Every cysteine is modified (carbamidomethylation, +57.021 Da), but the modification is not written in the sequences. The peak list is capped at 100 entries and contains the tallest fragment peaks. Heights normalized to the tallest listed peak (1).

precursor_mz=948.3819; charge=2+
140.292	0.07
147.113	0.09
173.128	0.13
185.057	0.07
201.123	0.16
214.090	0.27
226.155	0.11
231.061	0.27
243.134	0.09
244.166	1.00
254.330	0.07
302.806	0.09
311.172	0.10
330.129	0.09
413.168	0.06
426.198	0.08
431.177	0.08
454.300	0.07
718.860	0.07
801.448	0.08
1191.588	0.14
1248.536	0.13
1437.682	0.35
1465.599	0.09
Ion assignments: 147.113 is y1, 244.166 is y2, 454.300 is y4, 1248.536 is y11, 1465.599 is y13, 231.061 is b2, 330.129 is b3, 431.177 is b4, 226.155 is y2-H2O, 413.168 is b4-H2O, 173.128 is internal VT-CO, 201.123 is internal VT
Peptide call: DDVTGCDDCSETSPIPK
Conf.: strong, 90%
Lower-ranked matches: none
Modifications: only the fixed ones | Molecular formula: C74H118N20O34S2 | Calculated mass: 1894.7561 Da | Error: -3.6 ppm | Matched intensity: 61% | Backbone bonds with an ion: 7 of 16 | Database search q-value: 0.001 | Observed mass: 1894.749 Da | Residues whose order the peaks leave open: G5-C6, D7-S13, P14-I15

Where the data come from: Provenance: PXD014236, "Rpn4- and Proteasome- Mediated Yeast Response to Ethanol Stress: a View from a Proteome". The biological material was derived from Saccharomyces cerevisiae. Sample details: medium: YPD. Enzyme used for proteolysis: trypsin. Instrument = Q Exactive HF.